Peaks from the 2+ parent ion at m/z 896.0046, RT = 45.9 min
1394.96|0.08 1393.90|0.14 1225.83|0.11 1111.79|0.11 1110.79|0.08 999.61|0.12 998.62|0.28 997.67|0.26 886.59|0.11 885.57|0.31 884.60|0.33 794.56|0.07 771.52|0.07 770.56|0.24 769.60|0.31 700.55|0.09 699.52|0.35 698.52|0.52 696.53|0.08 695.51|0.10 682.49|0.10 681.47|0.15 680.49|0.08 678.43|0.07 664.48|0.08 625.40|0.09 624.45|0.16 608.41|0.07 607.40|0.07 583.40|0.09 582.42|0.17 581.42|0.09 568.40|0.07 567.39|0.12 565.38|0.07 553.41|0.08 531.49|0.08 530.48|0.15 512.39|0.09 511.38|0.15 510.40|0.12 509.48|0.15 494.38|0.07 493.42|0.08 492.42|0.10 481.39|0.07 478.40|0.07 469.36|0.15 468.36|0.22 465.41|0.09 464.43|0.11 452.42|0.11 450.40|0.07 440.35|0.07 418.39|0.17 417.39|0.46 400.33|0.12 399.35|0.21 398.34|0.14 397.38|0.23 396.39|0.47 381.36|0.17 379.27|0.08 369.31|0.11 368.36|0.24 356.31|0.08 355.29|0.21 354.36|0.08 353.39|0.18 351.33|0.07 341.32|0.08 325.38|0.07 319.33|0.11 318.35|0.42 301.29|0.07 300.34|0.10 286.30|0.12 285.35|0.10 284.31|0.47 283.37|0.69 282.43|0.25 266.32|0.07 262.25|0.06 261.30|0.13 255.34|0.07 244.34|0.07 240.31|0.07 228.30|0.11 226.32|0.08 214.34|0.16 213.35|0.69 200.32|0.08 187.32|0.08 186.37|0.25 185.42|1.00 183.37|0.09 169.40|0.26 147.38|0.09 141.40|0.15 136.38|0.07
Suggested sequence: IVADPANLIDAPAIVGNK
Assignment confidence: 99%
Competing matches: n/a
PTMs: none; Intensity explained: 36%; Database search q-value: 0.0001; Organism: Apis mellifera; Precursor neutral mass: 1789.995 Da
Ions assigned: a2 185.42, b2 213.35, y2-NH3 244.34, y2 261.30, b3-H2O 266.32, y3-H2O 300.34, y3 318.35, b4-H2O 381.36, b4 399.35, y4 417.39, y4+i 418.39, a5 468.36, b5-H2O 478.40, y5 530.48, b6 567.39, b7-NH3 664.48, y7-H2O 680.49, b7 681.47, y7 698.52, y8 769.60, b8 794.56, y9 884.60, y10 997.67, y11 1110.79

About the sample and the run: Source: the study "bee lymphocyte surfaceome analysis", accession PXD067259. Species: Apis mellifera. Protease: trypsin. Instrument and fragmentation method: Orbitrap Exploris 240, HCD. Low-resolution MS/MS; allow 0.5 m/z on fragment masses.